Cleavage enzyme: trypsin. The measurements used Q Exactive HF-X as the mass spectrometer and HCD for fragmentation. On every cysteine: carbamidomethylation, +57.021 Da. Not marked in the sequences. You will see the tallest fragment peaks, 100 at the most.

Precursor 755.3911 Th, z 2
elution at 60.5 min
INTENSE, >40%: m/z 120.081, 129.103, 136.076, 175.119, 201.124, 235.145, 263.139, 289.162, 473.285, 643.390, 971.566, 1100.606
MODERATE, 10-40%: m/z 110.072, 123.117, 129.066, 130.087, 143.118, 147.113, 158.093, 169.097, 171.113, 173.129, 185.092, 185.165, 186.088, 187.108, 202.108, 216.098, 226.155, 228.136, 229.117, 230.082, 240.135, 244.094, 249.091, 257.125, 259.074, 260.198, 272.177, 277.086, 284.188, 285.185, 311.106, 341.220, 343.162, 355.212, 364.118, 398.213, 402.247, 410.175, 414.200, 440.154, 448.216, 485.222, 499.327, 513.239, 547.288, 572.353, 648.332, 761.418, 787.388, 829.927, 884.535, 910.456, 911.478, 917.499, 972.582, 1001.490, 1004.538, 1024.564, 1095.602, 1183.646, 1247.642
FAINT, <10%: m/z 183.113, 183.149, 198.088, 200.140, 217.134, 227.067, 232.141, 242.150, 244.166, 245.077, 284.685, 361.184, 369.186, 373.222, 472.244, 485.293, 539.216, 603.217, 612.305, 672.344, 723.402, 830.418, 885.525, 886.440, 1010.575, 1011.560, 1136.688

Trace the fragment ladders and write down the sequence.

The 2+ precursor at m/z 755.3911 corresponds to a neutral mass of 1508.768 Da.

We read the y series from the C-terminus, starting from water plus a proton (19.018):
y1 175.119: +156.101 = R
y2 232.141: +57.022 = G
y3 289.162: +57.021 = G
y4 402.247: +113.085 = L/I
y5 473.285: +71.038 = A
y6 572.353: +99.068 = V
y7 643.390: +71.037 = A
y9 884.535: +241.145 = a gap that fits L/I + Q (order open)
y10 971.566: +87.031 = S
y11 1100.606: +129.040 = E
y12 1247.642: +147.036 = M(+15.99)
MH+ minus the last y ion: 262.13 = a gap that fits V + Y (order open)

The b series goes from the N-terminus, and its starting value is a proton (1.007):
b2 263.139: +262.132 = a gap that fits V + Y (order open)
b3 410.175: +147.036 = M(+15.99)
b4 539.216: +129.041 = E

From these steps alone: {262.132}M(+15.99)ES{241.145}AVALGGR. L is written for L/I.

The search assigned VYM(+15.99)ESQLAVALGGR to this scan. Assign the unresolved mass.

VY weighs 262.132, for the gap of 262.132.
QL weighs 241.143, for the gap of 241.145.
Calculated mass 1508.766 Da; observed 1508.768 Da.

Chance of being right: 0.99
Assigned peaks:
m/z 175.119: y1
m/z 232.141: y2
m/z 289.162: y3
m/z 402.247: y4
m/z 473.285: y5
m/z 572.353: y6
m/z 643.390: y7
m/z 884.535: y9
m/z 971.566: y10
m/z 1100.606: y11
m/z 1247.642: y12
m/z 263.139: b2
m/z 410.175: b3
m/z 539.216: b4
m/z 158.093: y1-17
m/z 1183.646: y12-64
m/z 235.145: a2
m/z 228.136: internal-LGG
m/z 242.150: internal-AVA
m/z 341.220: internal-VALG
m/z 364.118: internal-M(+15.99)ES
m/z 136.076: imm. Y